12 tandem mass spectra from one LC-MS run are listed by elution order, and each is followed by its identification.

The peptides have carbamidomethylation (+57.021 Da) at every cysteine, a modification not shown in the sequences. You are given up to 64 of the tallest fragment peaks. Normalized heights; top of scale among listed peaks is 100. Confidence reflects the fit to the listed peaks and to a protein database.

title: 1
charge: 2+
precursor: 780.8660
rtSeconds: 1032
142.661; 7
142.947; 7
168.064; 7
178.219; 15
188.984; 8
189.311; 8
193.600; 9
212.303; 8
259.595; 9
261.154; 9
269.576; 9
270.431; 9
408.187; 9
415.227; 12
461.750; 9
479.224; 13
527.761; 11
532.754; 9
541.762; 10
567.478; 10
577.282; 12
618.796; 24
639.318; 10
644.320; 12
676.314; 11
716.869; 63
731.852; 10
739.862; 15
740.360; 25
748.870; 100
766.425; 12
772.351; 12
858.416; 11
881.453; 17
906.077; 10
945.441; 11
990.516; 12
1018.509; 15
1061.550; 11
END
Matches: {"RAM[Oxidation]VGNNVSHAM[Oxidation]NK": "90%"}
Peak labels:
261.154,y2
408.187,y3
415.227,y4-CH4SO
479.224,y4
532.754,b10-H2O++
541.762,b10++
577.282,b11++
639.318,y6-CH4SO
748.870,prec-CH4SO++
772.351,prec-NH3++
858.416,b8
881.453,b9-CH4SO
945.441,b9
1018.509,b10-CH4SO

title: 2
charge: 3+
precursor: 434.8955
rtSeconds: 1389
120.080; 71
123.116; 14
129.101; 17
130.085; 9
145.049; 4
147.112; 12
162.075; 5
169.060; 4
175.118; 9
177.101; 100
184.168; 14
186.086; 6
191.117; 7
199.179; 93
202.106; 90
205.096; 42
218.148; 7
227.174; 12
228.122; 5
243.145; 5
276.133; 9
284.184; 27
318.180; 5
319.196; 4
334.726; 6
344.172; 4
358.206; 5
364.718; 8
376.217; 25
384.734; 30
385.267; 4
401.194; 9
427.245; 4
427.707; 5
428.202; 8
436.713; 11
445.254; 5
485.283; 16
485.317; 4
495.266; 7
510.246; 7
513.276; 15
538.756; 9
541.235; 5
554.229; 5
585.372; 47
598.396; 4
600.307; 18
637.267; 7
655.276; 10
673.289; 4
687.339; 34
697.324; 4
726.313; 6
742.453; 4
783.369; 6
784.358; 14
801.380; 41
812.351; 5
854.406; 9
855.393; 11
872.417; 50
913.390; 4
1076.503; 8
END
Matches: {"IIGFANSSHGTAK": "99%"}
Peak labels:
120.080,F immonium
129.101,y1-H2O
130.085,y1-NH3
147.112,y1
177.101,internal GF-CO
186.086,internal AN
199.179,a2
205.096,internal GF
218.148,y2
227.174,b2
276.133,internal GFA
318.180,internal IGF
319.196,y3
344.172,y7++
358.206,y4-H2O
376.217,y4
401.194,y8++
427.707,y9-H2O++
428.202,y9-NH3++
436.713,y9++
495.266,y5-H2O
510.246,y10++
513.276,y5
538.756,y11++
600.307,y6
687.339,y7
783.369,y8-H2O
784.358,y8-NH3
801.380,y8
854.406,y9-H2O
855.393,y9-NH3
872.417,y9
1076.503,y11

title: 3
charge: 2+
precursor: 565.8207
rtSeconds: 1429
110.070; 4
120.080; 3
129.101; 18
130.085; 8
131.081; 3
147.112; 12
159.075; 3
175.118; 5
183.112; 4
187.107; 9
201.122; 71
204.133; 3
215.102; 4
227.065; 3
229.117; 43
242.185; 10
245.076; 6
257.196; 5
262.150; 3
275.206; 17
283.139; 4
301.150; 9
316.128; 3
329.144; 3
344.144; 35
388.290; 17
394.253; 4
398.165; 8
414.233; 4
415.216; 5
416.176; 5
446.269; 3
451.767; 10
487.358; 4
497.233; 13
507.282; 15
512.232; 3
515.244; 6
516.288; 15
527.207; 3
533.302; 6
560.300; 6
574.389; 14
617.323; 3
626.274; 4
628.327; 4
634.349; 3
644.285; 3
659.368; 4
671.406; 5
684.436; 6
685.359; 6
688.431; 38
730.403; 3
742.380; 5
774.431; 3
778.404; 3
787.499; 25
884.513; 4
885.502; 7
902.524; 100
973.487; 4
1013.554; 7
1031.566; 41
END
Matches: {"VEDVNSVLKK": "99%"}
Peak labels:
129.101,y1-H2O
130.085,y1-NH3
147.112,y1
187.107,internal SV
201.122,a2
215.102,internal DV
227.065,internal ED-H2O
229.117,b2
242.185,internal LK
245.076,internal ED
257.196,y2-H2O
275.206,y2
283.139,internal VNS-H2O
301.150,internal VNS
329.144,internal DVN
344.144,b3
388.290,y3
394.253,y7++
414.233,internal NSVL
416.176,internal DVNS
451.767,y8++
487.358,y4
507.282,y9-H2O++
516.288,y9++
574.389,y5
626.274,b6-H2O
644.285,b6
671.406,y6-NH3
688.431,y6
787.499,y7
884.513,y8-H2O
885.502,y8-NH3
902.524,y8
1013.554,y9-H2O
1031.566,y9

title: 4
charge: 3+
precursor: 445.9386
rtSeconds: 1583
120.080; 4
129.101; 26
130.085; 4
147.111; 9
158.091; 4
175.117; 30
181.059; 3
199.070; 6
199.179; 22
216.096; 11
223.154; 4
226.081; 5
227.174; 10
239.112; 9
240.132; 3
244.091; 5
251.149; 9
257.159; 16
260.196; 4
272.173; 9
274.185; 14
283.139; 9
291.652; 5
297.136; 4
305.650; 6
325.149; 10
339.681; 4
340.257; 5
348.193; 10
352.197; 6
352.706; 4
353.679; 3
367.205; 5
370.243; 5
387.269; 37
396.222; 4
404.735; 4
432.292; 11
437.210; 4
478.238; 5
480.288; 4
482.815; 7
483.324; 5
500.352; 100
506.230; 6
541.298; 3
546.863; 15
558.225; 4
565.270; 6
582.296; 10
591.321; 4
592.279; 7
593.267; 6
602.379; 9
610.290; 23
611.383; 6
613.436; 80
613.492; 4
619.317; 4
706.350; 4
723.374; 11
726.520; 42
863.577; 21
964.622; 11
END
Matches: {"NEKTHLILIVR": "99%"}
Peak labels:
158.091,y1-NH3
175.117,y1
199.179,internal LI-CO
216.096,a2
223.154,internal HL-CO
226.081,b2-H2O
227.174,internal LI
239.112,internal TH
244.091,b2
251.149,internal HL
257.159,y2-NH3
274.185,y2
297.136,b5-NH3++
305.650,b5++
340.257,internal LIL
352.197,internal THL
353.679,b6-NH3++
367.205,internal KTH
370.243,y3-NH3
387.269,y3
432.292,y7++
480.288,internal KTHL
482.815,y8++
483.324,y4-NH3
500.352,y4
546.863,y9++
582.296,a5
592.279,b5-H2O
593.267,b5-NH3
602.379,y10-H2O++
610.290,b5
611.383,y10++
613.436,y5
706.350,b6-NH3
723.374,b6
726.520,y6
863.577,y7
964.622,y8

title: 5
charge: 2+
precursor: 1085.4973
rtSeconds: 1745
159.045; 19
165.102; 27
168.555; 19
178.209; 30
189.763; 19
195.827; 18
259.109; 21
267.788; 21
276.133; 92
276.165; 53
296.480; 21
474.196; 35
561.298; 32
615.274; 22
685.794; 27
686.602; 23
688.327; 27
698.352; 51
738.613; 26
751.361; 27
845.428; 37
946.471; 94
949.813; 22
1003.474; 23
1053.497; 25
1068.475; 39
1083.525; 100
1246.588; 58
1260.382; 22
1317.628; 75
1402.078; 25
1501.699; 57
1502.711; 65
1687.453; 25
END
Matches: {"FQESITM[Oxidation]AYHTFHGVETR": "99%"}
Peak labels:
259.109,b2-NH3
276.133,b2
276.165,y2
474.196,b4-H2O
561.298,y5
688.327,b6-H2O
698.352,y6
845.428,y7
946.471,y8
1053.497,prec-CH4SO++
1083.525,y9
1246.588,y10
1317.628,y11

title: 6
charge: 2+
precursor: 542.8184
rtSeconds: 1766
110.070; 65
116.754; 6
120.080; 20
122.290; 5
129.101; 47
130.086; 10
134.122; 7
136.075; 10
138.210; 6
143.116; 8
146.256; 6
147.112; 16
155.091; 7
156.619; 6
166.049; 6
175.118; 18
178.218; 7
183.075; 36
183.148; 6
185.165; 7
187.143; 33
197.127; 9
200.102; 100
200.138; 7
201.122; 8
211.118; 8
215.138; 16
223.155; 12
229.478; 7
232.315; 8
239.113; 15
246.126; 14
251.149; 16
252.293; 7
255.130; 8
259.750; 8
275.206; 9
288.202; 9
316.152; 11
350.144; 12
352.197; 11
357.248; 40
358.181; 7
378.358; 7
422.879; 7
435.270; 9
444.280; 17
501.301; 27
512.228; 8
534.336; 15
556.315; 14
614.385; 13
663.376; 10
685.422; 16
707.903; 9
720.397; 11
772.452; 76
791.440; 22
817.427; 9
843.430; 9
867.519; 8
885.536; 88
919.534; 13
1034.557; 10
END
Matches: {"AQLSAIGSPIK": "99%"}
Peak labels:
129.101,y1-H2O
130.086,y1-NH3
147.112,y1
183.075,b2-NH3
200.102,b2
201.122,internal LS
357.248,y3
444.280,y4
501.301,y5
614.385,y6
685.422,y7
772.452,y8
867.519,y9-H2O
885.536,y9

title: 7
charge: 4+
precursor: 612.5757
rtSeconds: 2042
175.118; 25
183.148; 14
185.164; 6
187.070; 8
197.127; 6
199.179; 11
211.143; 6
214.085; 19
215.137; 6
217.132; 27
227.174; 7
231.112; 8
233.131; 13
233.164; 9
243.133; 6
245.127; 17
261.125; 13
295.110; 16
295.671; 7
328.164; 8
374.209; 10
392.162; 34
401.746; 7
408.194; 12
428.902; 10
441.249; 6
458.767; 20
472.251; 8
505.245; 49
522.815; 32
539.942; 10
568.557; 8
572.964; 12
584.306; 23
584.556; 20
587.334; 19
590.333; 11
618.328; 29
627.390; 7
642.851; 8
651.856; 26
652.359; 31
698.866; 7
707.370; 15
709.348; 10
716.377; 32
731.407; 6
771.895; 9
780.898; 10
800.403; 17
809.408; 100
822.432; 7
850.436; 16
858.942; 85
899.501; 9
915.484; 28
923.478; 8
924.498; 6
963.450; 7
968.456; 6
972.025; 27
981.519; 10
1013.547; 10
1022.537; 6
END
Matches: {"IPFM[Oxidation]LIVGEEEEKNGTISIRR": "99%"}
Peak labels:
175.118,y1
183.148,a2
187.070,internal GE
197.127,internal TI-H2O
199.179,internal LI-CO
211.143,b2
215.137,internal TI
217.132,internal PF-CO
227.174,internal LI
233.131,internal M[Oxidation]L-CO
245.127,internal PF
261.125,internal M[Oxidation]L
295.110,internal FM[Oxidation]
374.209,internal M[Oxidation]LI
392.162,internal PFM[Oxidation]
401.746,y7++
408.194,internal FM[Oxidation]L
441.249,b4-CH4SO
458.767,y8++
505.245,b4
522.815,y9++
539.942,y14+++
572.964,y15+++
584.306,y20++++
584.556,y20++++ iso1
587.334,y10++
590.333,a5
618.328,b5
627.390,y5-NH3
642.851,y11-H2O++
651.856,y11++
652.359,y11++ iso1
707.370,y12-H2O++
716.377,y12++
731.407,b6
771.895,y13-H2O++
780.898,y13++
800.403,y14-H2O++
809.408,y14++
850.436,y15-NH3++
858.942,y15++
899.501,y8-NH3
915.484,y16++
972.025,y17++

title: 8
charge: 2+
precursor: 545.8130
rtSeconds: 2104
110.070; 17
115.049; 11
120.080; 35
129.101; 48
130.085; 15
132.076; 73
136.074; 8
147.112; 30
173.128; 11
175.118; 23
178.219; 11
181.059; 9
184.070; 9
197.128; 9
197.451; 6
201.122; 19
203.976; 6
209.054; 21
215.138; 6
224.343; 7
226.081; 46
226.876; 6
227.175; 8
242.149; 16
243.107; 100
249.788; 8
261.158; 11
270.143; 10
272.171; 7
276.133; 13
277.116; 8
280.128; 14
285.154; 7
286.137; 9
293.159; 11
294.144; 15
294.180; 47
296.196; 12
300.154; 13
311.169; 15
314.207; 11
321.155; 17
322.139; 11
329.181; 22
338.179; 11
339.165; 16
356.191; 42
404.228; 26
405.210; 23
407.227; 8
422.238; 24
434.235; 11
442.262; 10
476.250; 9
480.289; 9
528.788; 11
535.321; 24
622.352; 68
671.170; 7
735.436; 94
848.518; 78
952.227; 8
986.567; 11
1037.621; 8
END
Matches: {"NQLLSIQFK": "99%"}
Peak labels:
120.080,F immonium
129.101,y1-H2O
130.085,y1-NH3
147.112,y1
173.128,internal LS-CO
201.122,internal LS
226.081,b2-NH3
227.175,internal LL
242.149,internal QL
243.107,b2
276.133,internal QF
294.180,y2
296.196,internal LLS-H2O
311.169,internal SIQ-H2O
314.207,internal LLS
329.181,internal SIQ
338.179,b3-H2O
339.165,b3-NH3
356.191,b3
404.228,y3-H2O
405.210,y3-NH3
422.238,y3
442.262,internal QLLS
476.250,internal SIQF
535.321,y4
622.352,y5
735.436,y6
848.518,y7

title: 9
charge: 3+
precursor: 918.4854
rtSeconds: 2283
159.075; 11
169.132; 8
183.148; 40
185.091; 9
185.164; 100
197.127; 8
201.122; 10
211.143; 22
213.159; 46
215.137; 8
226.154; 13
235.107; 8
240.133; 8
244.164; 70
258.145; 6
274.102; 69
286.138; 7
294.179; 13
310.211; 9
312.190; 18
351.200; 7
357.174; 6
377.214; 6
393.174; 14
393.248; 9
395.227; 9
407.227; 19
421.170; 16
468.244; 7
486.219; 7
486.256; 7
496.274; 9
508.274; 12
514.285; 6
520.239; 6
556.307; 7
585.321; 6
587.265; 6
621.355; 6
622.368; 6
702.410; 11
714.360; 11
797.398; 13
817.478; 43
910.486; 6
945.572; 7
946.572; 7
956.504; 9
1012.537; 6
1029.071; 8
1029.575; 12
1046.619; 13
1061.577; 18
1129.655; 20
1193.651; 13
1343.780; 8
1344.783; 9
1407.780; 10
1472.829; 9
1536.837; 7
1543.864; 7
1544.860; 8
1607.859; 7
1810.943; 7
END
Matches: {"IVTGDFPITTTAETIM[Oxidation]TKPVITYPK": "99%"}
Peak labels:
159.075,internal TG
169.132,internal PV-CO
183.148,internal PI-CO
185.164,a2
197.127,internal PV
201.122,internal VT
211.143,internal PI
213.159,b2
215.137,internal IT
226.154,y2-H2O
240.133,internal VTG-H2O
244.164,y2
258.145,internal VTG
274.102,internal TGD
294.179,internal PIT-H2O
310.211,internal PVI
312.190,internal PIT
407.227,y3
421.170,internal TGDF
468.244,b5-H2O
486.256,b5
508.274,y4
514.285,internal PITTT
585.321,internal PITTTA
621.355,y5
702.410,y6-H2O
817.478,y7
945.572,y8
946.572,y8 iso1
1012.537,y18++
1046.619,y9
1129.655,y10-CH4SO
1193.651,y10
1343.780,y12-CH4SO
1344.783,y12-CH4SO iso1
1407.780,y12
1472.829,y13-CH4SO
1536.837,y13
1543.864,y14-CH4SO
1544.860,y14-CH4SO iso1
1607.859,y14

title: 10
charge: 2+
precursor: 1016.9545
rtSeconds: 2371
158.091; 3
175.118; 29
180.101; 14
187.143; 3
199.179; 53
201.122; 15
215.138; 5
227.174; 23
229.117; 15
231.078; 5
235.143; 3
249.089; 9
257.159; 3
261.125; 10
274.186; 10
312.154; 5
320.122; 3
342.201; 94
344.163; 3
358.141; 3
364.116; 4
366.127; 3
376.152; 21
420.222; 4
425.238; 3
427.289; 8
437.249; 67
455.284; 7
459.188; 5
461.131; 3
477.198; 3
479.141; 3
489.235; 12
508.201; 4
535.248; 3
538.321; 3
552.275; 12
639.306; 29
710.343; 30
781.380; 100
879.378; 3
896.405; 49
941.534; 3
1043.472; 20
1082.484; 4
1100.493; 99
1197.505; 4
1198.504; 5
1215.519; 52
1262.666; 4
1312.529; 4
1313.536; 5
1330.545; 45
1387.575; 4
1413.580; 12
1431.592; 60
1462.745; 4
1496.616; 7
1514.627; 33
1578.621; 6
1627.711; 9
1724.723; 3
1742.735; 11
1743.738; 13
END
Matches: {"IIDLM[Oxidation]TDDGFDAASDYVR": "99%"}
Peak labels:
158.091,y1-NH3
175.118,y1
199.179,a2
201.122,internal ID-CO
227.174,b2
229.117,internal ID
231.078,internal M[Oxidation]T-H2O
249.089,internal M[Oxidation]T
257.159,y2-NH3
261.125,internal LM[Oxidation]
274.186,y2
320.122,internal DGF
342.201,b3
364.116,internal M[Oxidation]TD
366.127,internal SDY
376.152,internal DLM[Oxidation]
420.222,y3-NH3
427.289,a4
437.249,y3
455.284,b4
477.198,internal DLM[Oxidation]T
479.141,internal M[Oxidation]TDD
489.235,internal IDLM[Oxidation]
535.248,y4-NH3
538.321,b5-CH4SO
552.275,y4
639.306,y5
710.343,y6
781.380,y7
879.378,y8-NH3
896.405,y8
1043.472,y9
1082.484,y10-H2O
1100.493,y10
1197.505,y11-H2O
1198.504,y11-NH3
1215.519,y11
1312.529,y12-H2O
1313.536,y12-H2O iso1
1330.545,y12
1413.580,y13-H2O
1431.592,y13
1514.627,y14-CH4SO
1578.621,y14
1627.711,y15-CH4SO
1742.735,y16-CH4SO
1743.738,y16-CH4SO iso1

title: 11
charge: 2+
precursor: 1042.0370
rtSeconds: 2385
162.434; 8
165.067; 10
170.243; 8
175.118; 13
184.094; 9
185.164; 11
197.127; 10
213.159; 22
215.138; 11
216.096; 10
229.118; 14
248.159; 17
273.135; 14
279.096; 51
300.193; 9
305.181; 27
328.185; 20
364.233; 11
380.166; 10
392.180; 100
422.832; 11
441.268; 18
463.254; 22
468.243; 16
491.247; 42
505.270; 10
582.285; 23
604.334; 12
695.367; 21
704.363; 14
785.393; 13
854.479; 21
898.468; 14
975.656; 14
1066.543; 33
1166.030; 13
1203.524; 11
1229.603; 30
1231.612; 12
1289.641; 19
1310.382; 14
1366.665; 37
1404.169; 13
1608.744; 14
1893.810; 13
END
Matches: {"YDLVILHYGTNVLNYGTK": "99%"}
Peak labels:
185.164,internal LV-CO
213.159,internal LV
216.096,internal TN
229.118,internal DL
248.159,y2
279.096,b2
305.181,y3
328.185,internal DLV
364.233,internal ILH
392.180,b3
441.268,internal DLVI
463.254,a4
468.243,y4
491.247,b4
505.270,y9++
582.285,y5
604.334,b5
695.367,y6
854.479,b7
1066.543,y10
1229.603,y11
1289.641,b11
1366.665,y12

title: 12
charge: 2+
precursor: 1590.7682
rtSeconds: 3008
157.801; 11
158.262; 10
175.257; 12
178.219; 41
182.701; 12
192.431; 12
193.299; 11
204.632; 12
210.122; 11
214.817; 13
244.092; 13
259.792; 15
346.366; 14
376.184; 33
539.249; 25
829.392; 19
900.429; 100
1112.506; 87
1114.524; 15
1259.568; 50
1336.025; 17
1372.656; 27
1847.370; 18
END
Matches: {"DIFYLSGVDQEESVLLLFPDAPYEHQR": "90%"}
Peak labels:
244.092,internal DQ
376.184,b3
539.249,b4
829.392,y6
900.429,y7
1112.506,y9
1259.568,y10
1372.656,y11

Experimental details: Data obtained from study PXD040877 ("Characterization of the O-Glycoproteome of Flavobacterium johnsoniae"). Biological source: Flavobacterium johnsoniae UW101. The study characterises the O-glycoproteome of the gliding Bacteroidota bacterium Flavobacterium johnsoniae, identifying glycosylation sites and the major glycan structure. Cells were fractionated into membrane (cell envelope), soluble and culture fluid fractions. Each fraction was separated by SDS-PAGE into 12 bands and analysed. Recorded for this sample: strain: UW101; material: soluble fraction; extract: SDS-PAGE gel bands, trypsin digest. The protease used was trypsin. Data were collected on Orbitrap Fusion Lumos.